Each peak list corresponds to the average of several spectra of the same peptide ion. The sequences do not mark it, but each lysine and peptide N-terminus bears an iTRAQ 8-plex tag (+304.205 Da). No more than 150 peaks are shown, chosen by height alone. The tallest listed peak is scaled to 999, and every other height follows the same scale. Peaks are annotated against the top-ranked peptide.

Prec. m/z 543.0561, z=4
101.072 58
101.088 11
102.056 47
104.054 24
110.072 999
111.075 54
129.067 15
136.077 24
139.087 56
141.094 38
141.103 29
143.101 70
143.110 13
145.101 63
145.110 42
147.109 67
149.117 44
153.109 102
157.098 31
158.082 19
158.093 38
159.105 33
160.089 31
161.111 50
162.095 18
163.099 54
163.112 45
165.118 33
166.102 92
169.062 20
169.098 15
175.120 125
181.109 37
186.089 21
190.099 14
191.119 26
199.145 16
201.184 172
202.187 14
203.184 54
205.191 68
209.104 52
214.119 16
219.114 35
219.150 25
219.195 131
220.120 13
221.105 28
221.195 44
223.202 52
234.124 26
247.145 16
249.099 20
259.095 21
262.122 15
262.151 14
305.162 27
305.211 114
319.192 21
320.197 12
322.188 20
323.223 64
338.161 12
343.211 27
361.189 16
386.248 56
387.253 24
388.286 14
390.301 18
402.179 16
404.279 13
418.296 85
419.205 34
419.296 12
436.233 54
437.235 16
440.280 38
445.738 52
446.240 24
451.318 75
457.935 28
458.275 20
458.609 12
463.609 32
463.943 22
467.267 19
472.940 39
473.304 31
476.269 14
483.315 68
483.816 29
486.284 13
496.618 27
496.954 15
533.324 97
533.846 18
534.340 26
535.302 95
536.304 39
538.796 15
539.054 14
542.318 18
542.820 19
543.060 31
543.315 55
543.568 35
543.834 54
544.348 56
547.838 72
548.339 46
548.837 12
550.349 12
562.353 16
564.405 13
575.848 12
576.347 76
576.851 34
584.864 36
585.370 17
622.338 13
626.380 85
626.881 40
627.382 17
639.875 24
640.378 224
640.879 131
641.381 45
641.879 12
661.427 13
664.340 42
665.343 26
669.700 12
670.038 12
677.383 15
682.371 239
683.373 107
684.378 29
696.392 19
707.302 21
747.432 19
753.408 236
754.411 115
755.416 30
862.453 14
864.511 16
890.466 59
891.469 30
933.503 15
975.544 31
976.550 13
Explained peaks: 101.072 is imm. Q, 102.056 is imm. E, 110.072 is imm. H, 111.075 is imm. H iso1, 158.093 is y_1-NH3+, 175.120 is y_1+, 181.109 is internal-HA-CO, 186.089 is internal-GQ, 191.119 is internal-AF-CO, 209.104 is internal-HA, 214.119 is internal-VN, 219.114 is internal-AF, 219.150 is internal-FV-CO, 220.120 is internal-AF iso1, 234.124 is internal-NF-CO, 247.145 is internal-FV, 262.122 is internal-NF, 305.162 is y_2-NH3+, 305.211 is whole tag, 322.188 is y_2+, 361.189 is internal-FVN, 390.301 is a_1+, 418.296 is b_1+, 419.205 is y_3-NH3+, 419.296 is b_1+ iso1, 436.233 is y_3+, 437.235 is y_3+ iso1, 445.738 is y_7++, 446.240 is y_7++ iso1, 472.940 is b_7+++, 483.315 is b_3++, 483.816 is b_3++ iso1, 496.618 is b_8+++, 496.954 is b_8+++ iso1, 533.324 is b_2+, 535.302 is y_4+, 536.304 is y_4+ iso1, 538.796 is parent-NH3++++, 539.054 is parent-NH3++++ iso1, 543.060 is parent++++, 543.315 is parent++++ iso1, 543.568 is parent++++ iso2, 544.348 is internal-KE-H2O, 547.838 is b_4++, 548.339 is internal-DK, 562.353 is internal-KE, 576.347 is b_5++, 576.851 is b_5++ iso1, 640.378 is b_6++, 640.879 is b_6++ iso1, 641.381 is b_6++ iso2, 641.879 is b_6++ iso3, 677.383 is internal-DKE, 682.371 is y_5+, 683.373 is y_5+ iso1, 684.378 is y_5+ iso2, 747.432 is internal-KEGQ, 753.408 is y_6+, 754.411 is y_6+ iso1, 755.416 is y_6+ iso2, 890.466 is y_7+, 891.469 is y_7+ iso1
Rank 1: IDKEGQHAFVNFR 99%
Modifications: only the fixed ones
Formula: C84[13C]14H153N27[15N]2O26
Explained intensity: 59%
Backbone bonds with an ion: 12 of 12
Protein match: Protein YceI (yceI, P0A8X2)
Position in protein: 27-39
Species: Escherichia coli

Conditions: This one is from Escherichia coli. MS/MS fragmentation: HCD.